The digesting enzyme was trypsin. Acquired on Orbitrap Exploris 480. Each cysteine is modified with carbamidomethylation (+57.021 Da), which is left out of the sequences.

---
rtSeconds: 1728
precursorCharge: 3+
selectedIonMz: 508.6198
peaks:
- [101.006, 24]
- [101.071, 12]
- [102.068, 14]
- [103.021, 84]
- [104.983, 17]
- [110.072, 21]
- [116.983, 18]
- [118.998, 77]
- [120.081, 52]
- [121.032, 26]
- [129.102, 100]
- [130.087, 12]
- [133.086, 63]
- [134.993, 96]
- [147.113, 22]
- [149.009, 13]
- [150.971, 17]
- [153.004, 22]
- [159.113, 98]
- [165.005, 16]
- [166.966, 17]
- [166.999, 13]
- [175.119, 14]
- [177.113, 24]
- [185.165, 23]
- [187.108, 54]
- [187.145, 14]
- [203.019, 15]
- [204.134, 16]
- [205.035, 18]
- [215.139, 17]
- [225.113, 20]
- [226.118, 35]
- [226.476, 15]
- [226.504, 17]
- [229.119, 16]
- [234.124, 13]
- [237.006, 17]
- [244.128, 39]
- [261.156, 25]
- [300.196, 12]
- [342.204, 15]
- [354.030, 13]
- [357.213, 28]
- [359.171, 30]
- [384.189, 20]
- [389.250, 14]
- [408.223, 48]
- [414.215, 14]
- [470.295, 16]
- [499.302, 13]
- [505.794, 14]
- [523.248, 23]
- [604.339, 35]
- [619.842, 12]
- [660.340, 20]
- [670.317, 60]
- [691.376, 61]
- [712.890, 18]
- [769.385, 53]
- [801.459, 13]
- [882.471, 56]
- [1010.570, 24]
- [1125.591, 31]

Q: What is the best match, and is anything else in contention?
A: VSVIDKLVFDFGGK - 0.99

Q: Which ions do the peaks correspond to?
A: 147.113 [y1 +K] | 204.134 [y2 +G] | 261.156 [y3 +G] | 408.223 [y4 +F] | 523.248 [y5 +D] | 670.317 [y6 +F] | 769.385 [y7 +V] | 882.471 [y8 +L] | 1010.570 [y9 +K] | 505.794 [y9++] | 1125.591 [y10 +D] | 619.842 [y11++ +I] | 712.890 [y13++ +SV] | 187.108 [b2 +VS] | 129.102 [y1-H2O] | 130.087 [y1-NH3] | 244.128 [y3-NH3] | 159.113 [a2] | 357.213 [int(IDK)] | 470.295 [int(IDKL)] | 120.081 [imm(F)]

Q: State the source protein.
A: DNA polymerase alpha-binding protein (CTF4, Q01454), residues 2 to 15.

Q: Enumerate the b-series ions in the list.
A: b2.

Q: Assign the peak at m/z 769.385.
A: m/z 769.385 is labelled y7, which refers to the last 7 residues (VFDFGGK), charge 1+.

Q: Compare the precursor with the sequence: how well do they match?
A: Calculated m/z: 508.6205; error: -1.3 ppm.